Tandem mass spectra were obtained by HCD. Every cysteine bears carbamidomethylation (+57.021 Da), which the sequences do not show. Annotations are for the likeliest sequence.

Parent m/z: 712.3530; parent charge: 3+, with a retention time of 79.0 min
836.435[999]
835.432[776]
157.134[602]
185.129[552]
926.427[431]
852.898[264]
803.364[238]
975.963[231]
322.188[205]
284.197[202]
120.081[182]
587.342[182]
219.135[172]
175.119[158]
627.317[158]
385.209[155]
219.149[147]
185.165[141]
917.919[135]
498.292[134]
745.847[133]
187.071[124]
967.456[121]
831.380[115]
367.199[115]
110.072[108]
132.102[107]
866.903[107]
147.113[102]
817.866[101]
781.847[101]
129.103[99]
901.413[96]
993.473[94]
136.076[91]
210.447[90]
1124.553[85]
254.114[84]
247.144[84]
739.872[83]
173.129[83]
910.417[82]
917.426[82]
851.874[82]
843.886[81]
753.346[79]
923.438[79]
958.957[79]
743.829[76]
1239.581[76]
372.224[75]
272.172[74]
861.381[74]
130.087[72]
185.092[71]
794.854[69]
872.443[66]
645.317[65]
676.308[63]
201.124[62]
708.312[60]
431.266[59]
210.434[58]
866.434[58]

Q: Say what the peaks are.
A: 132.102 -> y1 +I, 219.135 -> y2 +S, 1124.553 -> y12, 1239.581 -> y13 +D, 745.847 -> y15++ +NH, 803.364 -> y16++ +D, 852.898 -> y17++ +V, 926.427 -> y18++ +F, 975.963 -> y19++ +V, 185.129 -> b2 +AL, 284.197 -> b3 +V, 431.266 -> b4 +F, 866.434 -> b16++, 923.438 -> b18++ +GG, 958.957 -> b19++ +A, 201.124 -> y2-H2O, 794.854 -> y16-NH3++, 843.886 -> y17-H2O++, 917.426 -> y18-H2O++, 917.919 -> y18-NH3++, 967.456 -> y19-NH3++, 993.473 -> b9-H2O, 157.134 -> a2, 219.149 -> internal-VF-CO, 247.144 -> internal-VF, 110.072 -> H immonium, 120.081 -> F immonium

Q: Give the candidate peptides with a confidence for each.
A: ALVFVDNHDNQRGHGAGGASI - 0.99

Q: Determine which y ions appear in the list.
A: y1, y2, y12, y13, y15, y16, y17, y18 and y19.

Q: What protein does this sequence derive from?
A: Pancreatic alpha-amylase (AMY2A, P04746), residues 307 to 327; the same sequence is also encoded elsewhere (other genes: 4).